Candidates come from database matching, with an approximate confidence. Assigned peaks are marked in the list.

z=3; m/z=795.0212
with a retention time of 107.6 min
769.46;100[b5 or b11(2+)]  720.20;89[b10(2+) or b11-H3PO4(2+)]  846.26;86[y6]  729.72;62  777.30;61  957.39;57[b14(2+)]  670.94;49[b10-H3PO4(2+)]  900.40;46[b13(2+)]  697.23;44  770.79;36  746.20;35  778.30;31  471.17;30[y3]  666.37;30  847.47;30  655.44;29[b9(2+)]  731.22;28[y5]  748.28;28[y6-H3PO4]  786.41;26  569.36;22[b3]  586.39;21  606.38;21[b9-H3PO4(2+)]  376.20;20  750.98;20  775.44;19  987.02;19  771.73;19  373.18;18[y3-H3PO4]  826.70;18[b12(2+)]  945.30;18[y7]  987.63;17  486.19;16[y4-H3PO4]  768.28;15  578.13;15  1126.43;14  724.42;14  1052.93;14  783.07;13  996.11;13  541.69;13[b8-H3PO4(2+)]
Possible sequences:
#1 [TMT6plex]-LLLAEDS[Phospho]EEEVDFLS[Phospho]ER, probability 99%
Elemental formula: C94[13C]4H158N21[15N]O42P2; Explained intensity: 53%; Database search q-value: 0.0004; Protein match: Mediator of DNA damage checkpoint protein 1 (MDC1, Q14676); Protein's organism: Homo sapiens; Order taken from the database: L1-L3, A4-E9, S15-R17

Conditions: Biological source: Homo sapiens. Sample conditions: strain: HEK293T; material: cells; extract: phosphopeptide enrichment (Fe-NTA); fraction: 3. The proteins were cleaved with trypsin. MS2 spectra: CID, acquired on Orbitrap Fusion Lumos. Fragment m/z values are accurate only to about 0.5.